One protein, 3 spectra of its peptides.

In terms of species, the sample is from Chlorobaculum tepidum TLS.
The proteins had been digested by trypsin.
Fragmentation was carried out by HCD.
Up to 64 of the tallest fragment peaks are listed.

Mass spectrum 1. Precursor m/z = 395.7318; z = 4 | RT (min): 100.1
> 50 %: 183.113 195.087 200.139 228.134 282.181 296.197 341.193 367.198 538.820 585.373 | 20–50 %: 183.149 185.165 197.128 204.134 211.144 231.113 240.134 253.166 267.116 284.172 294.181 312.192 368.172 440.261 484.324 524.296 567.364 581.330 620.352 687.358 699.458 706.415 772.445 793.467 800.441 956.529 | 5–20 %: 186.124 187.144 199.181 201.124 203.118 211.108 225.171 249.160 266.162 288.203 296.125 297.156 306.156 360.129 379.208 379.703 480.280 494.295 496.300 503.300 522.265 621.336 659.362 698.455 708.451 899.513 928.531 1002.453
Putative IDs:
- INIYAARPGAIVGHK (very high, 99%)
Fragment assignments:
mz,ion
284.172,y2
341.193,y3
440.261,y4
312.192,y9 3+
503.300,y10 2+
538.820,y11 2+
228.134,b2
899.513,b8
956.529,b9
266.162,y2-H2O
211.108,b2-NH3
200.139,a2
928.531,a9

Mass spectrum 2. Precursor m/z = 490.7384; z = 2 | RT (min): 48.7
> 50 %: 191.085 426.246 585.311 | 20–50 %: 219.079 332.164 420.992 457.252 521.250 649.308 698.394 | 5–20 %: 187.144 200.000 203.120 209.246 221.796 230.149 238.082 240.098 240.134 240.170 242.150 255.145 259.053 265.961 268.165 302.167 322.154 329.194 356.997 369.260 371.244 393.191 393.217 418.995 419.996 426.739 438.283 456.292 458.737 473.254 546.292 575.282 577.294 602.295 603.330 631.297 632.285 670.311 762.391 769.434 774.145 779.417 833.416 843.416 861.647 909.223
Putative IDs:
- M(ox)AIQQAM(ox)R (very high, 99%)
Fragment assignments:
mz,ion
322.154,y2
393.191,y3
521.250,y4
649.308,y5
762.391,y6
219.079,b2
332.164,b3
329.194,y3-CH4SO
457.252,y4-CH4SO
585.311,y5-CH4SO
632.285,y5-NH3
698.394,y6-CH4SO
769.434,y7-CH4SO
268.165,b3-CH4SO
191.085,a2
458.737,prec-CH4SO 2+

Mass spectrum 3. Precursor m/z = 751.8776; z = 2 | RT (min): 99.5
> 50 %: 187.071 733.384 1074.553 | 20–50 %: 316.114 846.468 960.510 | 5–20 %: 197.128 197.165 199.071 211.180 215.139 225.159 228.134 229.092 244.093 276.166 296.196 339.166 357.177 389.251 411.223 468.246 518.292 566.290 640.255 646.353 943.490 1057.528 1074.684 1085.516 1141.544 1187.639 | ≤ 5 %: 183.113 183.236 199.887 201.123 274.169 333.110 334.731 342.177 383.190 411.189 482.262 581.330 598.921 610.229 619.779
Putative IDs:
- GEEINNLSQELTR (very high, 99%)
Fragment assignments:
mz,ion
276.166,y2
389.251,y3
518.292,y4
646.353,y5
733.384,y6
846.468,y7
960.510,y8
1074.553,y9
1187.639,y10
187.071,b2
316.114,b3
943.490,y8-NH3
1057.528,y9-NH3
411.189,b4-H2O
640.255,b6-NH3
183.113,internal LS-H2O
197.128,internal LT-H2O
201.123,internal LS
215.139,internal LT
228.134,internal IN
229.092,internal NN
339.166,internal EIN-H2O
342.177,internal INN
357.177,internal EIN

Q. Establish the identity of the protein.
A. Small ribosomal subunit protein uS3 (rpsC, Q8KAH8).

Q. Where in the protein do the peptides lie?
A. INIYAARPGAIVGHK (68-82), GEEINNLSQELTR (83-95), MAIQQAMR (138-145).

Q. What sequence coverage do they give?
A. Covered: 36 of 253 residues = 14%.